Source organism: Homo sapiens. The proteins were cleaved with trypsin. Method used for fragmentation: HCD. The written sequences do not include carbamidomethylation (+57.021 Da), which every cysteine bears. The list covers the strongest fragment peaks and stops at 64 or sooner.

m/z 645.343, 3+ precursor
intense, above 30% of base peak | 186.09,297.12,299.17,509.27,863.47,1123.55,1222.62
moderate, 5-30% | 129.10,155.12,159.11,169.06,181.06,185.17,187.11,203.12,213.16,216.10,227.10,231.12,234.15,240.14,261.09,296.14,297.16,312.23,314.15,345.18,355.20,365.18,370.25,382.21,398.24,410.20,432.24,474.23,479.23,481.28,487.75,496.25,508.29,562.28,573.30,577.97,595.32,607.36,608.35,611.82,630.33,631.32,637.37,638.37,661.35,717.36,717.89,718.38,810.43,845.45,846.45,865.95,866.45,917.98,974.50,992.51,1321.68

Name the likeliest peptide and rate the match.
  VSQGQLVVMQ[+0.9840]PEKFQSK	very strong

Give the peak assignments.
y1-H2O (129.10); a2 (159.11); internal-LV-CO (185.17); internal-QG (186.09); b2 (187.11); internal-VM-CO (203.12); internal-LV (213.16); internal-SQ (216.10); internal-Q[+0.9840]P (227.10); internal-VM (231.12); y2 (234.15); internal-MQ[+0.9840] (261.09); b3-H2O (297.16); internal-GQL (299.17); internal-LVV (312.23); internal-QGQ (314.15); y3-NH3 (345.18); internal-PEK (355.20); internal-GQLV (398.24); y7 2+ (432.24); y8-H2O 2+ (487.75); y4 (509.27); y9 2+ (562.28); b6-H2O (595.32); y10 2+ (611.82); internal-PEKFQ (630.33); y5 (637.37); y11 2+ (661.35); internal-PEKFQS (717.36); y12 2+ (717.89); y14 2+ (810.43); y7-H2O (845.45); y7 (863.47); y15-NH3 2+ (865.95); y15-NH3 2+ iso1 (866.45); y16 2+ (917.98); y8-H2O (974.50); y8 (992.51); y9 (1123.55); y10 (1222.62); y11 (1321.68)

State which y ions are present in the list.
y2, y4, y5, y7, y8, y9, y10, y11, y12, y14 and y16.